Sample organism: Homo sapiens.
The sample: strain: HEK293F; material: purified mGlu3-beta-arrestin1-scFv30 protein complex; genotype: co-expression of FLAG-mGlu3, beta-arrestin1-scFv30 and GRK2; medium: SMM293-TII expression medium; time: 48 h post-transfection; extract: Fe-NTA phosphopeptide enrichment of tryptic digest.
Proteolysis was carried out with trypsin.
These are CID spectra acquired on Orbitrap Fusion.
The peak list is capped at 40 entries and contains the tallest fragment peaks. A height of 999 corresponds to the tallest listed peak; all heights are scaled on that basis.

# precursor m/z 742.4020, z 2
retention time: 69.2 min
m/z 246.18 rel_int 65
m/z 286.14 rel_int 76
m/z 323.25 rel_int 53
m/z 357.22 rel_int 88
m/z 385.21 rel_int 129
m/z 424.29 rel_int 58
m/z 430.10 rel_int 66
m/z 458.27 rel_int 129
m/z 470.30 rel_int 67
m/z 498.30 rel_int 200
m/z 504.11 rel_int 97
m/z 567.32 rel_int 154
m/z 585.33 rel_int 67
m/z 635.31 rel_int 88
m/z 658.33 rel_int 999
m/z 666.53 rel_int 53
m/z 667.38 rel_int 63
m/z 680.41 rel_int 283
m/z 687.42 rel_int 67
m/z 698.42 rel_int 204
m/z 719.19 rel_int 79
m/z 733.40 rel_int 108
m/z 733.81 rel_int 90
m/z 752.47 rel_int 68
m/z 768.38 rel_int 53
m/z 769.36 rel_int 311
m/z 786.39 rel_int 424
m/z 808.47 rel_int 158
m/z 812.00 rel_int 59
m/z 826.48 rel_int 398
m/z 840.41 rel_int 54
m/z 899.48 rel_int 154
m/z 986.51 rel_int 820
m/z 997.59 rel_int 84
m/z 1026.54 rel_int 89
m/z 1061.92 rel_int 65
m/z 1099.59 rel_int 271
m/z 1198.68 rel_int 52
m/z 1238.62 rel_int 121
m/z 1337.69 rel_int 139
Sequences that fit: {"LGDVISIQPCPDVK": "99%"}
Monoisotopic mass: 1482.7752 Da
Backbone bonds with an ion: 9 of 13
Protein's organism: Homo sapiens
Neutral mass: 1482.789 Da
Residues the ladder does not order: L1-D3, P9-C10, P11-D12
Fragment matches: {"y2": 246.18, "b3": 286.14, "a4": 357.22, "b4": 385.21, "y4": 458.27, "a5": 470.30, "b5": 498.30, "b6-H2O": 567.32, "b6": 585.33, "y6": 658.33, "b7-H2O": 680.41, "b7": 698.42, "precursor-H2O²⁺": 733.40, "y7-H2O": 768.38, "y7-NH3": 769.36, "y7": 786.39, "b8-H2O": 808.47, "b8": 826.48, "y8": 899.48, "y9": 986.51, "b10": 1026.54, "y10": 1099.59, "b12": 1238.62, "b13": 1337.69}